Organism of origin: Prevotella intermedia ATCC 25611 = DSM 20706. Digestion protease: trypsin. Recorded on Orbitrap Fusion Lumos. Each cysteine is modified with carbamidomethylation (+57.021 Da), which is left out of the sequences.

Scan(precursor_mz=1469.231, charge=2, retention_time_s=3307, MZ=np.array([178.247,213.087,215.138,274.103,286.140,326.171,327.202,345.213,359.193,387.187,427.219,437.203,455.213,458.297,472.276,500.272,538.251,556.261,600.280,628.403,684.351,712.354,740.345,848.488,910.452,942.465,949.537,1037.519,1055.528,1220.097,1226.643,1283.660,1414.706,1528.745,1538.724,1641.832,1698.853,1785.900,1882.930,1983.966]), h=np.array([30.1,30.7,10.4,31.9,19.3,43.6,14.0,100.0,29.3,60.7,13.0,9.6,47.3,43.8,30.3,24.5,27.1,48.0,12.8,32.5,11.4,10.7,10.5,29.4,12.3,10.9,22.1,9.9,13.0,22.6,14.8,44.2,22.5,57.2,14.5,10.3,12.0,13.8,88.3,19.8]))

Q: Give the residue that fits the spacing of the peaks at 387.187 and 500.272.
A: The difference is 113.085, which corresponds to leucine or isoleucine (L/I), residue mass 113.084.

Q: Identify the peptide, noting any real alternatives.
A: {"ITDGLPDLETPSGINMGGGYTGYGILPTK": "99%"}

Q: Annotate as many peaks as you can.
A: y3 (345.213), y4 (458.297), y6 (628.403), y8 (848.488), y9 (949.537), y12 (1226.643), y13 (1283.660), y14 (1414.706), y15 (1528.745), y16 (1641.832), y17 (1698.853), y18 (1785.900), y19 (1882.930), b2 (215.138), b4 (387.187), b5 (500.272), b7 (712.354), b10 (1055.528), y3-H2O (327.202), b10-H2O (1037.519), a4 (359.193), a5 (472.276), int PD (213.087), int TDG (274.103), int DGL (286.140), int LPD (326.171), int PDLE (455.213), int PDLET (556.261), int PSGINM (600.280)